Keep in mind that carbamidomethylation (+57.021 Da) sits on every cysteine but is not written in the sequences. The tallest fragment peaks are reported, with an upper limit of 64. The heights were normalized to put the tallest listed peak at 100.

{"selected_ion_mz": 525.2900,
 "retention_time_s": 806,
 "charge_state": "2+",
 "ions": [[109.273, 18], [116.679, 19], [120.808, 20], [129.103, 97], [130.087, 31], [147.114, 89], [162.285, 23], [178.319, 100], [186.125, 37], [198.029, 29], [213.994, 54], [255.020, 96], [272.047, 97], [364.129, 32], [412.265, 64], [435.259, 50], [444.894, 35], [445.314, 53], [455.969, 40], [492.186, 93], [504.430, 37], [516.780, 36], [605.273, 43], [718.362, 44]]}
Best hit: (pyro)-QDHQILGKK (confidence 99%)
Modifications: cyclisation to pyroglutamate on the N-terminus; Calculated monoisotopic mass: 1048.5665 Da; Matched intensity: 47%; Backbone bonds with an ion: 6 of 8; Source protein: TATA box-binding protein-associated factor RNA polymerase I subunit A (TAF1A, Q15573); Location: 424-432; Species: Homo sapiens; Measured neutral mass: 1048.565 Da; Residues the ladder does not order: Q1-D2, G7-K8
Assignments:
* 129.103 = y1-H2O
* 130.087 = y1-NH3
* 147.114 = y1
* 364.129 = b3
* 412.265 = y7++
* 445.314 = y4
* 492.186 = b4
* 516.780 = precursor-NH3++
* 605.273 = b5
* 718.362 = b6

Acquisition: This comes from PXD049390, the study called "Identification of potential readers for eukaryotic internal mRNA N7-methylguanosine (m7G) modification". The biological material was derived from Homo sapiens. The sample: strain: HepG2; material: cell lysate; extract: biotinylated RNA probe streptavidin pull-down; fraction: gel band 06. Proteins were cut into peptides with trypsin. Spectra were acquired on Orbitrap Fusion Lumos.